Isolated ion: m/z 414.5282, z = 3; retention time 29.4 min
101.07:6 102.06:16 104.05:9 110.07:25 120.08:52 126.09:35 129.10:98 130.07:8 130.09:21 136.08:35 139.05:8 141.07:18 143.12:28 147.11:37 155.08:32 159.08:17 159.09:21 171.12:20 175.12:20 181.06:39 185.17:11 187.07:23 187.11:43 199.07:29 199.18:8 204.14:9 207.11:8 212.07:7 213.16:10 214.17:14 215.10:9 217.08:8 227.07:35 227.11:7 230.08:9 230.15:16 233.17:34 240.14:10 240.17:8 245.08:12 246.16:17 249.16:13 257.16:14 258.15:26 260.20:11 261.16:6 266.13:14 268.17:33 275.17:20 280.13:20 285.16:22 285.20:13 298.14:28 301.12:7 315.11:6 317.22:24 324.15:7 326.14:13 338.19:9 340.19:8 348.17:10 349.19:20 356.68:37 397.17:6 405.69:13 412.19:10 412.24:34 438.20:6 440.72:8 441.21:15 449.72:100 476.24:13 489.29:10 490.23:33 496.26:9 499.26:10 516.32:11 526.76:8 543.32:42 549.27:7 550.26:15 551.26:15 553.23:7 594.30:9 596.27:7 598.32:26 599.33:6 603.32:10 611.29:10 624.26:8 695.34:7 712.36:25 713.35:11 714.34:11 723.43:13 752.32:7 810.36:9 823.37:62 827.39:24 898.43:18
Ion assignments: [(449.72, "y(7)²⁺"), (129.10, "y(1)-H2O"), (147.11, "y(1)"), (356.68, "y(5)²⁺"), (227.07, "b(2)-H2O"), (412.24, "y(3)"), (598.32, "y(4)"), (258.15, "y(2)-NH3"), (712.36, "y(5)"), (110.07, "Imm-H"), (827.39, "y(6)"), (159.09, "Imm-W"), (130.09, "y(1)-NH3"), (275.17, "y(2)"), (898.43, "y(7)"), (102.06, "a(1)"), (441.21, "y(7)-NH3²⁺"), (257.16, "y(2)-H2O"), (405.69, "y(6)-NH3²⁺"), (326.14, "b(3)-H2O"), (245.08, "b(2)"), (348.17, "y(5)-NH3²⁺"), (499.26, "y(8)²⁺"), (810.36, "y(6)-NH3"), (217.08, "a(2)"), (440.72, "y(7)-H2O²⁺"), (301.12, "ADN internal"), (695.34, "y(5)-NH3"), (553.23, "DNWH internal"), (438.20, "NWH internal"), (101.07, "Imm-Q"), (397.17, "b(4)-H2O")]
Peptide candidates:
1) EDVADNWHQK | very high
Mods: none
Chemical formula: C53H76N16O19
Cleavages seen: 8 of 9
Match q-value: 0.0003
Protein: Aspartyl/glutamyl-tRNA(Asn/Gln) amidotransferase subunit C (gatC, A0AB35G1W9)
Protein positions: 67-76
Order not fixed by the main ion series: E1-D2

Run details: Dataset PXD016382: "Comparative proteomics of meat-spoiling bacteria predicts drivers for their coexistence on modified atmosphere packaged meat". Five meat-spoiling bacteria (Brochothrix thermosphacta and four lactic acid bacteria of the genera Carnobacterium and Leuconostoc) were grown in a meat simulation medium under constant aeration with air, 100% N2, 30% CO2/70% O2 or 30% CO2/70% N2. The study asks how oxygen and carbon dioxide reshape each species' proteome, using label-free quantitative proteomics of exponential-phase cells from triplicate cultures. The sample: material: bacterial cells; medium: meat simulation medium; time: exponential growth phase. Protein digestion was performed with trypsin. Instrument used: Q Exactive HF-X. Fragmentation used: HCD.